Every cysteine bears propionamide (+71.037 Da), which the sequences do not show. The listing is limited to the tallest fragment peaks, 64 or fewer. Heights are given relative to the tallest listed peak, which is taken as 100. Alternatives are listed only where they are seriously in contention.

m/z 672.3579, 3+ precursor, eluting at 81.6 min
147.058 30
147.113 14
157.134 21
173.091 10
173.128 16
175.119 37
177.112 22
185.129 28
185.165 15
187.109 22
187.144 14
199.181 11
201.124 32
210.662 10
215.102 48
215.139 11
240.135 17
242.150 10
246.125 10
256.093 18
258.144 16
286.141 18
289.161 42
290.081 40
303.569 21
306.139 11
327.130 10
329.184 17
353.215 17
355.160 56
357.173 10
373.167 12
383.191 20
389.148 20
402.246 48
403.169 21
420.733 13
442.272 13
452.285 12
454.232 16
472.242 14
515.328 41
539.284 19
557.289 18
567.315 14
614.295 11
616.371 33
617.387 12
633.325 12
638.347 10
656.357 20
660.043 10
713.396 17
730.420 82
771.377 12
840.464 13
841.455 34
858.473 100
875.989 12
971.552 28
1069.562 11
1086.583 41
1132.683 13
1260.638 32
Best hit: VDASVALVCDIQNTLINR
Posterior probability: 99%
Other contenders: none in contention
Mass error: +0.1 ppm | Explained intensity: 68% | Bond coverage: 15 of 17 | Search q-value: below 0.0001 | Source protein: Short/branched chain specific acyl-CoA dehydrogenase, mitochondrial (ACADSB, Q5EAD4) | Protein positions: 131-148 | Order taken from the database: V1-D2, A6-L7
Peaks accounted for: 175.119 (y1 +R), 289.161 (y2 +N), 402.246 (y3 +I), 515.328 (y4 +L), 616.371 (y5 +T), 730.420 (y6 +N), 858.473 (y7 +Q), 971.552 (y8 +I), 1086.583 (y9 +D), 1260.638 (y10 +C), 215.102 (b2 +VD), 286.141 (b3 +A), 373.167 (b4 +S), 472.242 (b5 +V), 656.357 (b7 +AL), 713.396 (y6-NH3), 840.464 (y7-H2O), 841.455 (y7-NH3), 420.733 (y7-H2O(2+)), 1069.562 (y9-NH3), 355.160 (b4-H2O), 454.232 (b5-H2O), 638.347 (b7-H2O), 187.109 (a2), 258.144 (a3), 157.134 (internal AL-CO), 185.129 (internal AL), 187.144 (internal TL-CO), 215.139 (internal TL), 242.150 (internal IQ), 290.081 (internal CD), 329.184 (internal NTL), 357.173 (internal DIQ), 389.148 (internal VCD)

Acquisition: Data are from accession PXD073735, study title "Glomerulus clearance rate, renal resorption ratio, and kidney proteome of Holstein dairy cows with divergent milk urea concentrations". Sample source (organism): Bos taurus. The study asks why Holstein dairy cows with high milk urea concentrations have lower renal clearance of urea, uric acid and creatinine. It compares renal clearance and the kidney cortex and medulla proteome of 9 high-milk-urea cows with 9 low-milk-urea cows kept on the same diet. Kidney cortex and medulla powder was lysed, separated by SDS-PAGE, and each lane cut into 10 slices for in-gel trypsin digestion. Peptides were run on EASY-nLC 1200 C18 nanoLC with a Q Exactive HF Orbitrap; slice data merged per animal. Conditions of this sample: strain: German Holstein; material: kidney cortex and medulla; medium: total mixed ration, 15% crude protein. Cleavage enzyme: trypsin. Instrument = Q Exactive HF.